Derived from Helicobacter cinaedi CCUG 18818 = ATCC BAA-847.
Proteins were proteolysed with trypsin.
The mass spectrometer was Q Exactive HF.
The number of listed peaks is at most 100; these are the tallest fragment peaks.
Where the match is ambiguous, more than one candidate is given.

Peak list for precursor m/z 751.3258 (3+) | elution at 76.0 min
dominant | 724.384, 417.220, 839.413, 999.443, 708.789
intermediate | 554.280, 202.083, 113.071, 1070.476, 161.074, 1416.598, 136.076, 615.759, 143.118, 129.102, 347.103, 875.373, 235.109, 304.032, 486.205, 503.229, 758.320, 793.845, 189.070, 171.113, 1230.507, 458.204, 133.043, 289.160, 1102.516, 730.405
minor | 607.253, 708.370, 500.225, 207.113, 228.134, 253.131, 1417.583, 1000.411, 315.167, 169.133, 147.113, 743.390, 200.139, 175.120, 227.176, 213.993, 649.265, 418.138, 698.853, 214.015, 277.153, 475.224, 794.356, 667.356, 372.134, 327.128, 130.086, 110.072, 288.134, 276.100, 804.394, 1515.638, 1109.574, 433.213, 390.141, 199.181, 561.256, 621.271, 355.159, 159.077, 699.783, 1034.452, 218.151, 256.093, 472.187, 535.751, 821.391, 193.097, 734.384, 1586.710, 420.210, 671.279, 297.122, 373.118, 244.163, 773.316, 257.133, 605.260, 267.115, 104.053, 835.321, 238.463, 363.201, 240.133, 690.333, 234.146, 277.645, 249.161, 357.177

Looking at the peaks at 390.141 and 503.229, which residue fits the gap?
That is a gap of 113.088, so it matches leucine or isoleucine (L/I) (residue mass 113.084).

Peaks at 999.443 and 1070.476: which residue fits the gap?
That is a gap of 71.033, so it matches alanine (A) (residue mass 71.037).

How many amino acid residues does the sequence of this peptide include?
The peptide is 21 residues long.

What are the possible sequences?
GMSNLYAVGEC(cam)AC(cam)N(deam)GLHGANR 99%

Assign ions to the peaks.
724.384 [y7] | 417.220 [y4] | 839.413 [y8] | 999.443 [y9] | 708.789 [y13++] | 554.280 [y5] | 202.083 [int(SN)] | 1070.476 [y10] | 161.074 [a2] | 136.076 [immonium Y] | 615.759 [y11++] | 143.118 [int(AV-CO)] | 347.103 [int(GEC(cam))] | 875.373 [y16++] | 235.109 [int(YA)] | 486.205 [b5-NH3] | 503.229 [b5] | 758.320 [y14++] | 793.845 [y15++] | 189.070 [b2] | 171.113 [int(AV)] | 1230.507 [y11] | 133.043 [immonium C(cam)] | 289.160 [y2] | 607.253 [y11-NH3++] | 500.225 [y9++] | 207.113 [int(YA-CO)] | 228.134 [int(NL)] | 315.167 [int(SNL)] | 200.139 [int(NL-CO)] | 175.120 [y1] | 649.265 [b6-NH3] | 418.138 [int(GEC(cam)A)] | 277.153 [int(LY)] | 667.356 [y6] | 372.134 [b4-H2O] | 110.072 [immonium H] | 276.100 [b3] | 1515.638 [y14] | 390.141 [b4] | 699.783 [y13-H2O++] | 535.751 [y10++] | 420.210 [y8++] | 671.279 [y12-H2O++] | 373.118 [b4-NH3] | 104.053 [immonium M] | 277.645 [y5++] | 249.161 [int(LY-CO)] | 357.177 [int(AVGE)]

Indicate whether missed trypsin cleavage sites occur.
No missed sites.

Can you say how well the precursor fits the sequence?
The computed m/z is 751.3262; the error is therefore -0.6 ppm.

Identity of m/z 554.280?
You are looking at y5 at m/z 554.280, which corresponds to the last 5 residues (HGANR), charge 1+.

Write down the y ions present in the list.
y1, y2, y4, y5, y6, y7, y8, y9, y10, y11, y13, y14, y15 and y16.